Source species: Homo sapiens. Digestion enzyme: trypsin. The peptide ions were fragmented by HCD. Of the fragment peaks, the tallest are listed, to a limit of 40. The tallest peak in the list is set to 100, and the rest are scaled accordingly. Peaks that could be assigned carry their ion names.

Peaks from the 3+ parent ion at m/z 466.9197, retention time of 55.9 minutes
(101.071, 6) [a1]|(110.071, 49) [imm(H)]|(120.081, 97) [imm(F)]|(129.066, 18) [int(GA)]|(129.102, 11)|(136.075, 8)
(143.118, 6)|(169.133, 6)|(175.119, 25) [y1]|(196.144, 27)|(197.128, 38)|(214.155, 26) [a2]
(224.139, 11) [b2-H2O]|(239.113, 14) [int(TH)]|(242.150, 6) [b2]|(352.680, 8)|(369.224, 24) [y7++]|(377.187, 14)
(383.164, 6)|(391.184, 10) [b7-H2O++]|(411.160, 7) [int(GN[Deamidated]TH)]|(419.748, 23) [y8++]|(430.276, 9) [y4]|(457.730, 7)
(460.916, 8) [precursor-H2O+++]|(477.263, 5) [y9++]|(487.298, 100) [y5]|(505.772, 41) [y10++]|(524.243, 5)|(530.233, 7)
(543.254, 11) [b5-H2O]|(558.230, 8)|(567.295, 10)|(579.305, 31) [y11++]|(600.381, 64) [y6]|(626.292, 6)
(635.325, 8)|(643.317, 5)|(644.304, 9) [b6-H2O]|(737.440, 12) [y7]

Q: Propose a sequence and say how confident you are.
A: QIFGN[Deamidated]THIGAALR
Posterior probability: 99%
Next best: n/a

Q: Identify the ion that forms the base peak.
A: mz=487.298; ion=y5; description=the last 5 residues (GAALR), charge 1+

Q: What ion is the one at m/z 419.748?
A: Assignment for m/z 419.748: y8++, i.e. the last 8 residues (THIGAALR), charge 2+.